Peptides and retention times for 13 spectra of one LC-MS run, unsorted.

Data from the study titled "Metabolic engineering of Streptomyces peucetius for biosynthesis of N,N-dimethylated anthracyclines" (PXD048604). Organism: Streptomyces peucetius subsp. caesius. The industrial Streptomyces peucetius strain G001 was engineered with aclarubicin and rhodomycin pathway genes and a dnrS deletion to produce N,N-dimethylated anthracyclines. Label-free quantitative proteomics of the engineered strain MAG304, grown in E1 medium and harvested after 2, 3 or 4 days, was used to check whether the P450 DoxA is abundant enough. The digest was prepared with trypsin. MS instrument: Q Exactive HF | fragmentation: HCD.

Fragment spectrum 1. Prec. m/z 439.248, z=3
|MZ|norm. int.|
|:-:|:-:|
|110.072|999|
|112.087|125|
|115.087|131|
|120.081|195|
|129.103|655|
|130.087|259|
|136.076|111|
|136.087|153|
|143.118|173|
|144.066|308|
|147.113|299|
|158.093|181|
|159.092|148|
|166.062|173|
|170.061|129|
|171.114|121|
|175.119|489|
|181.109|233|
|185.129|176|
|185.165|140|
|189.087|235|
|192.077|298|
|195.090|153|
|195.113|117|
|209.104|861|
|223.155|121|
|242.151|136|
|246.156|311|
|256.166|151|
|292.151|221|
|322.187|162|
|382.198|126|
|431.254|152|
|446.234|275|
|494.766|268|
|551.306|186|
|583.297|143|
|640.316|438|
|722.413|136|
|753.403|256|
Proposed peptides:
  AHIAAVLGHAEAR (confidence 99%)
Labelled peaks: 175.12 (y1); 246.16 (y2); 446.23 (y4); 583.30 (y5); 292.15 (y5++); 640.32 (y6); 753.40 (y7); 209.10 (b2); 322.19 (b3); 158.09 (y1-NH3); 181.11 (a2); 143.12 (internal AV-CO); 171.11 (internal AV); 185.13 (internal IA); 195.09 (internal GH); 242.15 (internal AAV); 256.17 (internal IAA); 110.07 (immonium H); 112.09 (immonium R-NH3)
Retention time: 26.7 min

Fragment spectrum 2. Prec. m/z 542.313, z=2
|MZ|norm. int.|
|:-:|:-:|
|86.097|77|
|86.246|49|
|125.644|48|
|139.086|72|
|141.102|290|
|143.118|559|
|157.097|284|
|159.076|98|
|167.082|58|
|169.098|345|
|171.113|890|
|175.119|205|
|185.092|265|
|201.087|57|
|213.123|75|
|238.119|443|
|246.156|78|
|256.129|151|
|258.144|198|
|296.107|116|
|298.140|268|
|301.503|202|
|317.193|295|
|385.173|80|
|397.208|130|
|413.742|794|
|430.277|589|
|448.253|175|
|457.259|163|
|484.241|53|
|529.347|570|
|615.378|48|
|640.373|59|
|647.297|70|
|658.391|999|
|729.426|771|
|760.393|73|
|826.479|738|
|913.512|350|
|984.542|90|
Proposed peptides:
  VASPAEVIAAR (confidence 99%)
Labelled peaks: 175.12 (y1); 246.16 (y2); 317.19 (y3); 430.28 (y4); 529.35 (y5); 658.39 (y6); 729.43 (y7); 826.48 (y8); 413.74 (y8++); 913.51 (y9); 457.26 (y9++); 984.54 (y10); 171.11 (b2); 258.14 (b3); 640.37 (y6-H2O); 448.25 (y9-H2O++); 143.12 (a2); 141.10 (internal PA-CO); 157.10 (internal SP-CO); 159.08 (internal AS); 167.08 (internal SP-H2O); 169.10 (internal PA); 185.09 (internal SP); 201.09 (internal AE); 238.12 (internal ASP-H2O); 256.13 (internal ASP); 298.14 (internal PAE); 385.17 (internal SPAE); 397.21 (internal PAEV); 86.10 (immonium L/I)
Retention time: 36.4 min

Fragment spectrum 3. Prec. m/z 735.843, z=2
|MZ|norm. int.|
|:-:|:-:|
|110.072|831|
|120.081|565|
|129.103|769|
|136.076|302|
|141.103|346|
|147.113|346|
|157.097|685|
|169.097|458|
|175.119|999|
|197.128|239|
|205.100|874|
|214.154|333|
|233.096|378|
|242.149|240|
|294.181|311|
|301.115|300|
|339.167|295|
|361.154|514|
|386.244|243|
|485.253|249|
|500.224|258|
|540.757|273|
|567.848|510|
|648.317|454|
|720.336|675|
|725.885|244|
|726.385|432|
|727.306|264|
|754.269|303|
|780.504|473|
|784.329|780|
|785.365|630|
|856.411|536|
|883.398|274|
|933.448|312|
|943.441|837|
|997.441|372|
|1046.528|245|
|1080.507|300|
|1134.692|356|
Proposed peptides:
  TMQLNVGGNM(ox)DFK (confidence 99%)
Labelled peaks: 147.11 (y1); 294.18 (y2); 727.31 (y6); 784.33 (y7); 883.40 (y8); 997.44 (y9); 233.10 (b2); 361.15 (b3); 129.10 (y1-H2O); 720.34 (y7-CH4SO); 933.45 (y9-CH4SO); 1046.53 (y10-CH4SO); 205.10 (a2); 120.08 (immonium F)
Retention time: 38.5 min

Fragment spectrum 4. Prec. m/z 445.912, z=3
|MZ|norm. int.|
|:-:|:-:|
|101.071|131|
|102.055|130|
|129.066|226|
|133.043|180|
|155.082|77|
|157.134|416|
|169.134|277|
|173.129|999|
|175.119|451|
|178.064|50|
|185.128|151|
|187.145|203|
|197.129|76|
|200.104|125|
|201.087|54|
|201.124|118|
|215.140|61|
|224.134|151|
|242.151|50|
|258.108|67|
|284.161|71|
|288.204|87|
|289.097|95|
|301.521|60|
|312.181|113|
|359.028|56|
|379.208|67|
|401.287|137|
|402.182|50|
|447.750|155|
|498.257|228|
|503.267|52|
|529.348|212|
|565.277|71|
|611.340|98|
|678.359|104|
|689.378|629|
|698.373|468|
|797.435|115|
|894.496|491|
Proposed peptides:
  LAGAEPVSLWHR (confidence 99%)
Labelled peaks: 175.12 (y1); 312.18 (y2); 498.26 (y3); 611.34 (y4); 698.37 (y5); 797.44 (y6); 894.50 (y7); 447.75 (y7++); 185.13 (b2); 242.15 (b3); 503.27 (y8-H2O++); 157.13 (a2); 200.10 (internal AGA); 258.11 (internal GAE); 284.16 (internal PVS); 102.06 (immonium E)
Retention time: 41.1 min

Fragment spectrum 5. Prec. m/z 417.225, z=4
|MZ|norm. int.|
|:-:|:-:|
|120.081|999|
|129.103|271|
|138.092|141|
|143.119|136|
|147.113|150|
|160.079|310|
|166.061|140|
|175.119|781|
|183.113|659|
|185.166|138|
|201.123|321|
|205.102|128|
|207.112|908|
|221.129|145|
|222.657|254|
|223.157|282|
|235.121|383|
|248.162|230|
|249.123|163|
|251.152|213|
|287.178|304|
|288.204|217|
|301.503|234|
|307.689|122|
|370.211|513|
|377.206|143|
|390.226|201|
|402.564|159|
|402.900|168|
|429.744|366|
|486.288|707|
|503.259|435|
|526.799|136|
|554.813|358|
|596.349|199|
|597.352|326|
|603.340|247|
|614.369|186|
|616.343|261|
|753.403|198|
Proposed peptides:
  EVMTPHLVADEIRR (confidence 99%)
Labelled peaks: 175.12 (y1); 222.66 (y3++); 287.18 (y4++); 429.74 (y7++); 486.29 (y8++); 554.81 (y9++); 370.21 (y9+++); 603.34 (y10++); 402.56 (y10+++); 201.12 (a2); 402.90 (y10+++ isotope)
Retention time: 37.6 min

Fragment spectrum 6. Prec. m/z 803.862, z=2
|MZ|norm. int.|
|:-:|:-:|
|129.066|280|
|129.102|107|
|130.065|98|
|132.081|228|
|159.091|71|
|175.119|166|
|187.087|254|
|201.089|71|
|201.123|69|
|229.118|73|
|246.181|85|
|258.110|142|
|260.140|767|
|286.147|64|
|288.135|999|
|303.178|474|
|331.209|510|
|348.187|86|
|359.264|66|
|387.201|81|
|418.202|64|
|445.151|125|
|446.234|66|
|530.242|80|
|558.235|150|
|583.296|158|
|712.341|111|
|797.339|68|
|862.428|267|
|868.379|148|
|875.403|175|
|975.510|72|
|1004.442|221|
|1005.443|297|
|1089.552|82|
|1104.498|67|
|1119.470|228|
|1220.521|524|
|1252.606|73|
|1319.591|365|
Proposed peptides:
  TWVTDEYEHDGVR (confidence 99%)
Labelled peaks: 175.12 (y1); 331.21 (y3); 446.23 (y4); 583.30 (y5); 712.34 (y6); 875.40 (y7); 1004.44 (y8); 1119.47 (y9); 1220.52 (y10); 1319.59 (y11); 288.14 (b2); 387.20 (b3); 260.14 (a2); 201.12 (internal VT); 159.09 (immonium W)
Retention time: 35.8 min

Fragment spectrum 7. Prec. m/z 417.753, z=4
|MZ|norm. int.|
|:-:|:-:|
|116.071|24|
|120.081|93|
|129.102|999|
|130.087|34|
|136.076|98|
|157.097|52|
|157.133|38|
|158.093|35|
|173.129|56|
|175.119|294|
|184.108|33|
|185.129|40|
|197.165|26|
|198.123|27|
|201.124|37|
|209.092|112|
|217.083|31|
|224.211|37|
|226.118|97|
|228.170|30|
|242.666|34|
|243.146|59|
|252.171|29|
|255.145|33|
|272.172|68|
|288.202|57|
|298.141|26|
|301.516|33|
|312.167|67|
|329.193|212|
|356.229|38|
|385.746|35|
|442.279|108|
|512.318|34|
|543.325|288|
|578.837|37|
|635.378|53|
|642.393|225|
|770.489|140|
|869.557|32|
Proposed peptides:
  GVNKLADTVKVTIGPR (confidence 99%)
Labelled peaks: 175.12 (y1); 272.17 (y2); 329.19 (y3); 442.28 (y4); 543.33 (y5); 642.39 (y6); 770.49 (y7); 385.75 (y7++); 869.56 (y8); 578.84 (y11++); 635.38 (y12++); 157.10 (b2); 512.32 (b5); 158.09 (y1-NH3); 255.15 (y2-NH3); 312.17 (y3-NH3); 129.10 (a2); 243.15 (a3); 157.13 (internal LA-CO); 173.13 (internal TV-CO); 185.13 (internal LA); 201.12 (internal TV); 217.08 (internal DT); 228.17 (internal VK); 356.23 (internal NKL)
Retention time: 38.7 min

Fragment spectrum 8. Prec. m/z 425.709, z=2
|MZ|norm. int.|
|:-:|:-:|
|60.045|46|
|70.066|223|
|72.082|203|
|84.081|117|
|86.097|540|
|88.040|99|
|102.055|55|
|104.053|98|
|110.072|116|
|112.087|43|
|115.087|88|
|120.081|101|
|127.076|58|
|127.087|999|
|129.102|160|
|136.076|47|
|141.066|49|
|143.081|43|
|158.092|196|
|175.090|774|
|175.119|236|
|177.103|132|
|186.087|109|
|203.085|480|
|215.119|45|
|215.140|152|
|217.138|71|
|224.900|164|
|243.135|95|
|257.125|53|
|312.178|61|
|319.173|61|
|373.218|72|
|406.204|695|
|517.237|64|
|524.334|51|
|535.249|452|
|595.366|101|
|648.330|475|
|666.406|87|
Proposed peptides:
  AMLESSGR (confidence 99%)
Labelled peaks: 175.12 (y1); 319.17 (y3); 406.20 (y4); 535.25 (y5); 648.33 (y6); 203.09 (b2); 158.09 (y1-NH3); 517.24 (y5-H2O); 175.09 (a2); 215.14 (internal LE-CO); 243.14 (internal LE); 60.05 (immonium S); 86.10 (immonium L/I); 102.06 (immonium E); 104.05 (immonium M); 112.09 (immonium R-NH3)
Retention time: 20.4 min

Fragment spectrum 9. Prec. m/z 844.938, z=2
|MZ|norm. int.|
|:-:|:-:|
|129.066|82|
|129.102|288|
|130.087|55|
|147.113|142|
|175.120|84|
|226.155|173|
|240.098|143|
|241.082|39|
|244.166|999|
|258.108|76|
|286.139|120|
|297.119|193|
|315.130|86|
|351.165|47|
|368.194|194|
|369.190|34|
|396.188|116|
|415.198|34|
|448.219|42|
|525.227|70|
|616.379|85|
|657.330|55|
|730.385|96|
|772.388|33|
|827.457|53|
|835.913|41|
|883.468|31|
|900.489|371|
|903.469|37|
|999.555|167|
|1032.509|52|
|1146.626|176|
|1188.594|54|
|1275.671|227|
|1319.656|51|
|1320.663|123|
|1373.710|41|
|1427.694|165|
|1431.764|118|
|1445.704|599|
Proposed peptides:
  EQGVEFVGINTRDPK (confidence 99%)
Labelled peaks: 147.11 (y1); 244.17 (y2); 730.39 (y6); 900.49 (y8); 999.56 (y9); 1146.63 (y10); 1275.67 (y11); 1431.76 (y13); 258.11 (b2); 315.13 (b3); 1445.70 (b13); 129.10 (y1-H2O); 130.09 (y1-NH3); 226.16 (y2-H2O); 883.47 (y8-NH3); 240.10 (b2-H2O); 241.08 (b2-NH3); 297.12 (b3-H2O); 396.19 (b4-H2O); 525.23 (b5-H2O); 657.33 (b12-NH3++); 1427.69 (b13-H2O); 286.14 (internal GVE); 369.19 (internal RDP)
Retention time: 37.1 min

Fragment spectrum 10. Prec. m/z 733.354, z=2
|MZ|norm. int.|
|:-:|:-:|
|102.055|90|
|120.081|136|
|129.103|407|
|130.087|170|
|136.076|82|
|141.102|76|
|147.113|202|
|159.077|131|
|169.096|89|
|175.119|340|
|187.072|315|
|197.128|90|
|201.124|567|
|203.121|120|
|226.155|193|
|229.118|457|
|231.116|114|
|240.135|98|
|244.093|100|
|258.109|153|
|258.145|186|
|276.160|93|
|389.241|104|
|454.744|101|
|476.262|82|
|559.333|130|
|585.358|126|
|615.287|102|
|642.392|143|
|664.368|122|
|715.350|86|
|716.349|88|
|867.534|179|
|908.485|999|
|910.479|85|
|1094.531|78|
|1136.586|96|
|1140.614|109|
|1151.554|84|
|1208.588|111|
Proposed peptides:
  GEAGGGEPFSSTLTR (confidence 99%)
Labelled peaks: 175.12 (y1); 664.37 (y6); 908.49 (y8); 454.74 (y8++); 1094.53 (y10); 1151.55 (y11); 1208.59 (y12); 187.07 (b2); 258.11 (b3); 159.08 (a2); 244.09 (internal GGE); 102.06 (immonium E); 120.08 (immonium F)
Retention time: 36.0 min

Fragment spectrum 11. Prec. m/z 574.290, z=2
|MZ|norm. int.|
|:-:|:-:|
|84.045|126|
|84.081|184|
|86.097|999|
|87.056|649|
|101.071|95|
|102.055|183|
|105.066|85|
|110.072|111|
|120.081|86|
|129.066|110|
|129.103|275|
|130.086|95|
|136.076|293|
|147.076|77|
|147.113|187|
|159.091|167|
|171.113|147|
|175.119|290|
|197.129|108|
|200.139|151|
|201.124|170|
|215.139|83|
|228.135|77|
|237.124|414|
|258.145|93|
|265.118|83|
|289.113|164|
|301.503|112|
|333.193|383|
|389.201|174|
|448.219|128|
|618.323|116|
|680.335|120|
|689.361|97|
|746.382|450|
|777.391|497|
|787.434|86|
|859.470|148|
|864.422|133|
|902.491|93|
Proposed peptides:
  SSNLGAGLDWK (confidence 90%)
Labelled peaks: 147.11 (y1); 333.19 (y2); 448.22 (y3); 618.32 (y5); 689.36 (y6); 746.38 (y7); 859.47 (y8); 289.11 (b3); 129.10 (y1-H2O); 130.09 (y1-NH3); 147.08 (a2); 84.08 (immonium K-NH3); 86.10 (immonium L/I); 87.06 (immonium N); 159.09 (immonium W)
Retention time: 41.7 min

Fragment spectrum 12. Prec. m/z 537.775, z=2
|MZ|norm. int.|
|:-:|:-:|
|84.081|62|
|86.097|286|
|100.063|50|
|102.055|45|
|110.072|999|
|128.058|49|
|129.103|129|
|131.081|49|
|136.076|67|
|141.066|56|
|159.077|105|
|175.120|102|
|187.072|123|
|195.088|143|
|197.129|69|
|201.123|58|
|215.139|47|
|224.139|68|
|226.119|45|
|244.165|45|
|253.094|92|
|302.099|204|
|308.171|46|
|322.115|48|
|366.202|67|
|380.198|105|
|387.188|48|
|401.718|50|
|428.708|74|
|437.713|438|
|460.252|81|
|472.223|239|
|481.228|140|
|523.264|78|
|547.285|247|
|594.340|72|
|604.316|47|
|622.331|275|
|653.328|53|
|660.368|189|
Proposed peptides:
  GEDLLSSTPR (confidence 99%)
Labelled peaks: 175.12 (y1); 460.25 (y4); 547.29 (y5); 660.37 (y6); 187.07 (b2); 302.10 (b3); 159.08 (a2); 86.10 (immonium L/I); 102.06 (immonium E)
Retention time: 32.6 min

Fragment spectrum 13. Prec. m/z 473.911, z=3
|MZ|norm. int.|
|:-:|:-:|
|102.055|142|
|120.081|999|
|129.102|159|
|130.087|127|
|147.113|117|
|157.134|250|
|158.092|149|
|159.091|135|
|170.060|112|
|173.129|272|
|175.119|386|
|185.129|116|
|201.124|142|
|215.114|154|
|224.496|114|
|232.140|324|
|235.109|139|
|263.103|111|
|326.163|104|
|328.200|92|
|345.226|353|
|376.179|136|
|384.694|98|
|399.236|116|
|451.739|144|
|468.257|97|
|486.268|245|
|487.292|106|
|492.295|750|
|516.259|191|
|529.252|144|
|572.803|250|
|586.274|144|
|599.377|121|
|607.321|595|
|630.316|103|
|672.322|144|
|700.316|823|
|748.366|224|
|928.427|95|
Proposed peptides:
  WRADGNIDFLGR (confidence 99%)
Labelled peaks: 175.12 (y1); 232.14 (y2); 345.23 (y3); 492.30 (y4); 607.32 (y5); 529.25 (b4); 586.27 (b5); 700.32 (b6); 928.43 (b8); 158.09 (y1-NH3); 215.11 (y2-NH3); 328.20 (y3-NH3); 326.16 (b2-NH3); 672.32 (a6); 235.11 (internal DF-CO); 263.10 (internal DF); 120.08 (immonium F); 159.09 (immonium W)
Retention time: 46.3 min